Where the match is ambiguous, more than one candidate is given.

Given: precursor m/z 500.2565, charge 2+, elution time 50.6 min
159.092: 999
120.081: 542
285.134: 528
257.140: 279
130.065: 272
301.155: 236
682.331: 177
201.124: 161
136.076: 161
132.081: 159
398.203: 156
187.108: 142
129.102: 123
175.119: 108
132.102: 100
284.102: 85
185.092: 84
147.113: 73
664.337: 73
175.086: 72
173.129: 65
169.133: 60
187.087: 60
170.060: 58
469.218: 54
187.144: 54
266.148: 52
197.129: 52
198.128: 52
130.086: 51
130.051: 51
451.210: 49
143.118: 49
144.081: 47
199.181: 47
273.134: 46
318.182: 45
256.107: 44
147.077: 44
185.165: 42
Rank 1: HFPSVNWL 0.95
Elemental formula: C49H66N12O11; Calculated mass: 998.4974 Da; Precursor mass error: +1.0 ppm; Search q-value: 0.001; Protein match: V-type proton ATPase catalytic subunit A (Atp6v1a, P50516); Protein positions: 444-451; Observed mass: 998.498 Da; Residues the ladder does not order: H1-F2, P3-S4, V5-N6
Peak identities: 159.092 = imm(W), 120.081 = imm(F), 285.134 = b2, 257.140 = a2, 682.331 = b6, 398.203 = internal PSVN, 187.108 = internal SV, 132.102 = y1, 185.092 = internal PS, 469.218 = b4, 451.210 = b4-H2O, 318.182 = y2

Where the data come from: The sample is from Mus musculus. Recorded for this sample: material: kidney mitochondrial membranes; genotype: Ndufs4 knockout (-/-); health: Leigh syndrome model; time: age 4-5 weeks. The digest was prepared with trypsin. Mass spectrometer Q Exactive HF, fragmentation HCD.